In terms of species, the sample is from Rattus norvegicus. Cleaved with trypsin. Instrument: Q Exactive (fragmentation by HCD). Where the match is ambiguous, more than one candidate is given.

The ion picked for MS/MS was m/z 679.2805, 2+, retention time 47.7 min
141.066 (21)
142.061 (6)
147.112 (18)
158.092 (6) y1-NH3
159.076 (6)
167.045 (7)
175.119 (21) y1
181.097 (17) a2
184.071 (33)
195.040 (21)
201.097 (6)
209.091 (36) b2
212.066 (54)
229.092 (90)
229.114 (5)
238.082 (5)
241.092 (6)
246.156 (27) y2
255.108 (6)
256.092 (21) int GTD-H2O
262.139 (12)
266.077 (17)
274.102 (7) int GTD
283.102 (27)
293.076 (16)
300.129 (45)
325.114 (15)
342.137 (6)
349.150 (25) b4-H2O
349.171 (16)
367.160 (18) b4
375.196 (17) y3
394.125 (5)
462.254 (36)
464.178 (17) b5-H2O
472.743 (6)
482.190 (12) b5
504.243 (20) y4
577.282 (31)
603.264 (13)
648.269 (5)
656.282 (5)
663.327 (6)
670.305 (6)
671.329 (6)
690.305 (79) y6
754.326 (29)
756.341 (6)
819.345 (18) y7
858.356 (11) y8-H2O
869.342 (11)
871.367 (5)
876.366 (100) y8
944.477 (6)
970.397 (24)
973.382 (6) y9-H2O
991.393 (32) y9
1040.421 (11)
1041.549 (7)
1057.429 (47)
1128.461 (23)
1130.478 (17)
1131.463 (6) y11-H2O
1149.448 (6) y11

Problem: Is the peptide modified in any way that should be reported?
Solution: Yes, cyclisation to pyroglutamate on the N-terminus.

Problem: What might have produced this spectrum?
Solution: [Gln->pyro-Glu]-QPGTDGEGEEEAR
Certainty: 99%

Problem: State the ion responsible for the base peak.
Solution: mz=876.366; ion=y8; description=the last 8 residues (GEGEEEAR), charge 1+

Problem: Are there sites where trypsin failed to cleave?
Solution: None.

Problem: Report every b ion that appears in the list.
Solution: b2, b4 and b5.

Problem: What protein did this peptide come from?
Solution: Ankyrin repeat and FYVE domain containing 1 (Ankfy1, A0A8I5Y6Q8), residues 766 to 778 (other genes whose proteins hold it: 1).